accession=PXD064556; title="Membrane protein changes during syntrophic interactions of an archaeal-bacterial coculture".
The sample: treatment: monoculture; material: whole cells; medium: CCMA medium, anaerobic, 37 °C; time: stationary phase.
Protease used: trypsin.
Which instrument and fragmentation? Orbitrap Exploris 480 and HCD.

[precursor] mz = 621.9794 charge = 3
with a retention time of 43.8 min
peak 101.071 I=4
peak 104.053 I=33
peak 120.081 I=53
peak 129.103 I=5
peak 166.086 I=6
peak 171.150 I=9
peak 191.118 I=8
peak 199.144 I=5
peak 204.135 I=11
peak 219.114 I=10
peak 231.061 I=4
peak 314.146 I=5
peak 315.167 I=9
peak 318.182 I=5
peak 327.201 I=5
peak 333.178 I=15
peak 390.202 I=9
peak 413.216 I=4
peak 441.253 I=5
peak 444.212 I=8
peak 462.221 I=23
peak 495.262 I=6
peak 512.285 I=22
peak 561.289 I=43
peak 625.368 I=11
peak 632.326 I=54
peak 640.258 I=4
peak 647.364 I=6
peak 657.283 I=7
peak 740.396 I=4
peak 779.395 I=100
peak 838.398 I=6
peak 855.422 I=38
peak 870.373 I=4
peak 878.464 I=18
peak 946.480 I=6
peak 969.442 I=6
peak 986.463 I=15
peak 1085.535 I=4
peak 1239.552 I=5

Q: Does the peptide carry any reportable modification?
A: No reportable modification.

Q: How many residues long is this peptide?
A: The peptide is 17 residues long.

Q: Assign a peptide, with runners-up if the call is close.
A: VVQNAIDDMVFAVEEGK, near certain, 99%

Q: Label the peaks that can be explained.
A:
* 101.071 = imm(Q)
* 104.053 = imm(M)
* 120.081 = imm(F)
* 129.103 = y1-H2O
* 171.150 = a2
* 191.118 = int(FA-CO)
* 199.144 = b2
* 204.135 = y2
* 219.114 = int(FA)
* 231.061 = int(DD)
* 314.146 = int(QNA)
* 315.167 = y3-H2O
* 318.182 = int(VFA)
* 327.201 = b3
* 333.178 = y3
* 390.202 = y7^2+
* 413.216 = int(VQNA)
* 444.212 = y4-H2O
* 462.221 = y4
* 495.262 = b5-NH3
* 512.285 = b5
* 561.289 = y5
* 625.368 = b6
* 632.326 = y6
* 740.396 = b7
* 779.395 = y7
* 838.398 = b8-NH3
* 855.422 = b8
* 878.464 = y8
* 969.442 = b9-NH3
* 986.463 = b9
* 1085.535 = b10
* 1239.552 = y11